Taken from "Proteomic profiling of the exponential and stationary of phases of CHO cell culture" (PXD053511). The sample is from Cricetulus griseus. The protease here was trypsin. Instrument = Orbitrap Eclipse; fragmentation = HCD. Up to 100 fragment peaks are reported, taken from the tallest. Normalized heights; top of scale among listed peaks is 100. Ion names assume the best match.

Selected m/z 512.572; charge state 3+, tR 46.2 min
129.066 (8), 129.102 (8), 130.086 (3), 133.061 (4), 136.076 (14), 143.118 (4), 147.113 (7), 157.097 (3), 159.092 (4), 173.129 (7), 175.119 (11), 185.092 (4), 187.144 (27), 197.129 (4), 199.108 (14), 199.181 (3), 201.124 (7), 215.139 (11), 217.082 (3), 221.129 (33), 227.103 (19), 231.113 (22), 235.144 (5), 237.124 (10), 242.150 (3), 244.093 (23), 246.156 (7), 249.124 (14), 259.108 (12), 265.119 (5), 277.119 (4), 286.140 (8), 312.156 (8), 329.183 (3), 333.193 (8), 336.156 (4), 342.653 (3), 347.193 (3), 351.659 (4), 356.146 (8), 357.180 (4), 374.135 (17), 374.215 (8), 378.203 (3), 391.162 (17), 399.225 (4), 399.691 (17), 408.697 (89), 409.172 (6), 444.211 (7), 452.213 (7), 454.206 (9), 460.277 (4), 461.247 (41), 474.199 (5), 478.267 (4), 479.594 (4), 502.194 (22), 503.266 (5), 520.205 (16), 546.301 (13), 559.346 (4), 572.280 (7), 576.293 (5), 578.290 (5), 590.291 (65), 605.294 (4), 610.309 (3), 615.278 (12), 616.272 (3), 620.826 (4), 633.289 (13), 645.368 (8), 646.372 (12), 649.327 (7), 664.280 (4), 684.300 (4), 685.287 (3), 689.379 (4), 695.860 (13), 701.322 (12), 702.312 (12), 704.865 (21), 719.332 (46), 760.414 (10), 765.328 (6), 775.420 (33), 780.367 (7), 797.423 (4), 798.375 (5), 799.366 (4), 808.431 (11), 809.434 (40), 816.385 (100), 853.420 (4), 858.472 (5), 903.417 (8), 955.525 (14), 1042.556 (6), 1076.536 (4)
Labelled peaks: 816.385 (y7); 408.697 (y7²⁺); 590.291 (y5); 719.332 (y6); 461.247 (y4); 244.093 (int DQ); 502.194 (b4-H2O); 227.103 (int PE); 391.162 (int FDQ); 374.135 (b3-H2O); 399.691 (y7-H2O²⁺); 520.205 (b4); 249.124 (a2); 199.108 (int PE-CO); 633.289 (b5); 702.312 (b6-H2O); 615.278 (b5-H2O); 701.322 (y6-H2O); 259.108 (b2-H2O); 175.119 (y1); 374.215 (y3); 356.146 (int PEE); 903.417 (y8); 246.156 (y2); 572.280 (y5-H2O); 173.129 (int LS-CO); 452.213 (y8²⁺); 444.211 (int DQLS); 201.124 (int LS); 798.375 (y7-H2O); 185.092 (int SP); 799.366 (b7-H2O); 605.294 (a5); 277.119 (b2); 357.180 (int DQL); 351.659 (y6-NH3²⁺); 157.097 (int SP-CO); 242.150 (int QL); 217.082 (int ES); 329.183 (int QLS)
Best hit: EFDQLSPEESQAR - 0.99
Modifications: none
Elemental formula: C64H98N18O26
Calculated monoisotopic mass: 1534.6900 Da
Explained intensity: 58%
Bonds covered: 10 of 12
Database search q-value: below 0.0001
Neutral mass: 1534.694 Da
Order not shown by the fragments: E1-F2, D3-Q4